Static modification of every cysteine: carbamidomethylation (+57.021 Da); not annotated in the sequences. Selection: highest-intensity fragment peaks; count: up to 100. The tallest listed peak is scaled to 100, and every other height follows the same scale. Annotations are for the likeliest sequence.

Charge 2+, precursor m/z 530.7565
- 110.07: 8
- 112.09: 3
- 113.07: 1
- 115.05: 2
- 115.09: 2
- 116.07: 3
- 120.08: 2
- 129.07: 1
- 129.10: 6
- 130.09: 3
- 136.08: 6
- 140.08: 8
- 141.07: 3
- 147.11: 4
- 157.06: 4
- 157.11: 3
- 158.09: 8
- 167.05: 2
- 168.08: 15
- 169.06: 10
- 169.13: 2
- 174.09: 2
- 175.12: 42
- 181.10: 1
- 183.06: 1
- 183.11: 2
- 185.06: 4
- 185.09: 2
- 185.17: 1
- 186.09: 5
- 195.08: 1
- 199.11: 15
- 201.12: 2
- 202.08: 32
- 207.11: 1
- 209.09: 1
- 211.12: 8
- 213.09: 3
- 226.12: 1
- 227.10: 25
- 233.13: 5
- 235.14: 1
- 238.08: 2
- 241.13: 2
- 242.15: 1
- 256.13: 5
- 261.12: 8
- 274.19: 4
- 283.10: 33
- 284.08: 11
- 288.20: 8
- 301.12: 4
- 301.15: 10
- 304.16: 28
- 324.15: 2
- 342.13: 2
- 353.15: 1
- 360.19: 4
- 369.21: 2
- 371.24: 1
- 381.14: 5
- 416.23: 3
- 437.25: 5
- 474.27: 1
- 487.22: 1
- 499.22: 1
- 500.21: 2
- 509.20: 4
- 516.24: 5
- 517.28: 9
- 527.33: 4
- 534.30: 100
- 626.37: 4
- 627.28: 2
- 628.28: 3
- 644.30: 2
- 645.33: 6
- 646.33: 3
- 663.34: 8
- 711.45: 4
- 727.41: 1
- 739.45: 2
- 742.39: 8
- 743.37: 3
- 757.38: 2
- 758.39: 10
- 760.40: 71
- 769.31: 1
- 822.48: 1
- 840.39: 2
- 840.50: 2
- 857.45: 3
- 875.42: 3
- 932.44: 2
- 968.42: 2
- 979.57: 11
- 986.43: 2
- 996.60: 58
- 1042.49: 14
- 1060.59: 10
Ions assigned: 175.12 y1 +R, 274.19 y2 +V, 437.25 y3 +Y, 534.30 y4 +P, 663.34 y5 +E, 760.40 y6 +P, 875.42 y7 +D, 932.44 y8 +G, 186.09 b2 +QG, 301.12 b3 +D, 157.11 y1-H2O, 645.33 y5-H2O, 742.39 y6-H2O, 743.37 y6-NH3, 168.08 b2-H2O, 169.06 b2-NH3, 283.10 b3-H2O, 284.08 b3-NH3, 381.14 b4-NH3, 509.20 b5-H2O, 769.31 b7-H2O, 158.09 a2, 185.09 internal DP-CO, 199.11 internal PE-CO, 209.09 internal PE-H2O, 213.09 internal DP, 227.10 internal PE, 233.13 internal PY-CO, 261.12 internal PY, 324.15 internal PEP, 342.13 internal DPE, 360.19 internal PYV, 487.22 internal PEPY, 112.09 imm. R-NH3, 136.08 imm. Y
Possible peptides: {"QGDPEPYVR": 0.99}
Molecular formula: C46H69N13O16
Monoisotopic mass: 1059.4985 Da
Error: -0.1 ppm
Share of listed intensity explained: 56%
Cleavages seen: 8 of 8
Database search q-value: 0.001
Stretches of unproven order: none

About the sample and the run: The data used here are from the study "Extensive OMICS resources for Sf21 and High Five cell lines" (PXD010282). The study's record names Spodoptera frugiperda and Trichoplusia ni. Recorded for this sample: strain: Sf21; material: cells; extract: tryptic peptides, high pH reversed-phase prefractionated; method: MaxQuant Andromeda peak list, HCD FTMS. Digestion was done with trypsin. The software merged each recognised isotope cluster into one peak at charge 1.